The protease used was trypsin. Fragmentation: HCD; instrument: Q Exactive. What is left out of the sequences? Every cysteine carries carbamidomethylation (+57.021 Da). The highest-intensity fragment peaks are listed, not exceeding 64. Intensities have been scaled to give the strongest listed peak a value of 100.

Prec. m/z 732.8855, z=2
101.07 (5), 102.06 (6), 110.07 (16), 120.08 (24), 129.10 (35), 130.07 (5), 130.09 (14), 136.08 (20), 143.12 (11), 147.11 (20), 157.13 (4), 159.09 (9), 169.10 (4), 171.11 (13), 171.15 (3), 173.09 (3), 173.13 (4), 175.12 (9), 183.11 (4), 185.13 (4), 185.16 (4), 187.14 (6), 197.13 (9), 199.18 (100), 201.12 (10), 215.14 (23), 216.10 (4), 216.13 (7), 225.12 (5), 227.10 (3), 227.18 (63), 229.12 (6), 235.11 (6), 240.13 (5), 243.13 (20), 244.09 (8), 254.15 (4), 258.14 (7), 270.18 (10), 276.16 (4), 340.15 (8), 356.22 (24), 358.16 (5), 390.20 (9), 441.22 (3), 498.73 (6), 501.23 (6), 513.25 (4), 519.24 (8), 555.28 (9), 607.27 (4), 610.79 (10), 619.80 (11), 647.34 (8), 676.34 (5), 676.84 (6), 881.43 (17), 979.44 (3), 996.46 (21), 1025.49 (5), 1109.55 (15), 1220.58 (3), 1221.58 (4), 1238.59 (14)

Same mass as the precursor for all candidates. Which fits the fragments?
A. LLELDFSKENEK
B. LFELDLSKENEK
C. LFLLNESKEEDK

A.

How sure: 99%
Annotation: y1 at 147.11 | y2 at 276.16 | y3 at 390.20 | y4 at 519.24 | y5 at 647.34 | y7 at 881.43 | y7 2+ at 441.22 | y8 at 996.46 | y8 2+ at 498.73 | y9 at 1109.55 | y9 2+ at 555.28 | y10 at 1238.59 | y10 2+ at 619.80 | y11 2+ at 676.34 | b2 at 227.18 | b3 at 356.22 | y1-H2O at 129.10 | y1-NH3 at 130.09 | y2-H2O at 258.14 | y4-H2O at 501.23 | y8-NH3 at 979.44 | y10-H2O at 1220.58 | y10-H2O 2+ at 610.79 | a2 at 199.18 | internal-LD-CO at 201.12 | internal-LE-CO at 215.14 | internal-EN-CO at 216.10 | internal-SK at 216.13 | internal-LE-H2O at 225.12 | internal-LD at 229.12 | internal-FS at 235.11 | internal-LE at 243.13 | internal-EN at 244.09 | internal-ELD-H2O at 340.15 | internal-ELD at 358.16 | imm. E at 102.06 | imm. F at 120.08 | y11 2+ isotope at 676.84 | y10-H2O isotope at 1221.58